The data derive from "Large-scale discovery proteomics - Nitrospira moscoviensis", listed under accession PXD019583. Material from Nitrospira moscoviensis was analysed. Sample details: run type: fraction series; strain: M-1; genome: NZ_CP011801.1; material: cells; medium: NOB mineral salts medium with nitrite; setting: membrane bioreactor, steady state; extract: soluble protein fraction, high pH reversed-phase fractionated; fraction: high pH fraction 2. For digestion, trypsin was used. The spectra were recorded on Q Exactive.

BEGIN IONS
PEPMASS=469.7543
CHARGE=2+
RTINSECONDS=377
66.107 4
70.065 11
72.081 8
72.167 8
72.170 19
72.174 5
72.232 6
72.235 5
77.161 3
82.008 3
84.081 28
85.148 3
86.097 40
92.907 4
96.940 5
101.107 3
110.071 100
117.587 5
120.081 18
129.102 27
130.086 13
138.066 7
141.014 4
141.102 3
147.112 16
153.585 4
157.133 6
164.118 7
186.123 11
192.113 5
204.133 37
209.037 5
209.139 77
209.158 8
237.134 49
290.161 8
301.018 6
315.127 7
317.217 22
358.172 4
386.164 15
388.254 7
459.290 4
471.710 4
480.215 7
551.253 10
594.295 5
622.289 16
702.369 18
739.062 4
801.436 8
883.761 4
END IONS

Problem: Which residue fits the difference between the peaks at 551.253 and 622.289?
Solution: Between the peaks lies a gap of 71.036, matching alanine (A), for which the residue mass is 71.037.

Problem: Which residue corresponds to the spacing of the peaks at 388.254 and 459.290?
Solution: The gap comes to 71.036. The residue that fits is alanine (A), residue mass 71.037.

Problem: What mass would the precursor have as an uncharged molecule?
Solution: Mass (neutral) 937.494 Da, computed as (m/z − 1.00728) × 2.

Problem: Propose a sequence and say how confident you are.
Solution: HVAGDAALGK [0.99]

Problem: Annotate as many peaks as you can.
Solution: {"147.112": "y(1)", "204.133": "y(2)", "317.217": "y(3)", "388.254": "y(4)", "459.290": "y(5)", "702.369": "y(8)", "801.436": "y(9)", "237.134": "b(2)", "480.215": "b(5)", "551.253": "b(6)", "622.289": "b(7)", "129.102": "y(1)-H2O", "130.086": "y(1)-NH3", "186.123": "y(2)-H2O", "290.161": "b(3)-H2O", "209.139": "a(2)", "594.295": "a(7)", "315.127": "int(AGDA)", "72.081": "imm V", "84.081": "imm K-NH3", "86.097": "imm L/I", "101.107": "imm K", "110.071": "imm H"}